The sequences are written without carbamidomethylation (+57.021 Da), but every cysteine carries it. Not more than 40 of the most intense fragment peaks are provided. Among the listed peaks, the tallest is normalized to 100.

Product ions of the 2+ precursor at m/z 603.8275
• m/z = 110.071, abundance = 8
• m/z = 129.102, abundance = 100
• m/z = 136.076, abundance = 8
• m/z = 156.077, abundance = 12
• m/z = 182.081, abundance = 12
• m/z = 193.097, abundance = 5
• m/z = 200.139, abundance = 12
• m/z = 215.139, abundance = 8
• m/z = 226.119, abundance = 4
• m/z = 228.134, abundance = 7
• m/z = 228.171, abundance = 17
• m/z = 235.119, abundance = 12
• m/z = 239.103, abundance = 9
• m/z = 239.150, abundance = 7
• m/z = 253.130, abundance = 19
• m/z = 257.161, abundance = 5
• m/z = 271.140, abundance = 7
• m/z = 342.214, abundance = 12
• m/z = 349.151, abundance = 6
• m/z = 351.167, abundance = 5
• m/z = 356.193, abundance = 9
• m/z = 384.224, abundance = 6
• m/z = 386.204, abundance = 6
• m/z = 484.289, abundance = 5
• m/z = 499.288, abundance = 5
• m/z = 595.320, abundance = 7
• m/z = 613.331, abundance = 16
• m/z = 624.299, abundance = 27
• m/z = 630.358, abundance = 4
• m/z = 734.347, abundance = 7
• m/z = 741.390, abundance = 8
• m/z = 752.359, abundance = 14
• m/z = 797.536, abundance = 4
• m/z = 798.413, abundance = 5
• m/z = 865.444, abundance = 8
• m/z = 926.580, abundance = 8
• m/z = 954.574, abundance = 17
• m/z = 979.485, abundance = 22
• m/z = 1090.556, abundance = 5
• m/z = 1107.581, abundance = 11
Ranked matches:
#1 VKNIQKEQGY 0.99
Modified residues: none; Calculated monoisotopic mass: 1205.6404 Da; Backbone bonds with an ion: 7 of 9; Source protein: Vitellogenin-2 (vit-2, P05690); Neutral mass: 1205.640 Da; Order taken from the database: K6-Q8
What each peak is: 136.076 Imm-Y | 182.081 y1 | 228.171 b2 | 239.103 y2 | 342.214 b3 | 349.151 y3-H2O | 356.193 NIQ internal | 386.204 QKE internal | 484.289 KNIQ internal | 499.288 IQKE internal | 595.320 prec-NH3^2 | 624.299 y5 | 734.347 y6-H2O | 752.359 y6 | 865.444 y7 | 979.485 y8 | 1090.556 y9-NH3 | 1107.581 y9

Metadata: Biological source: Caenorhabditis elegans. Protein cleavage by chymotrypsin.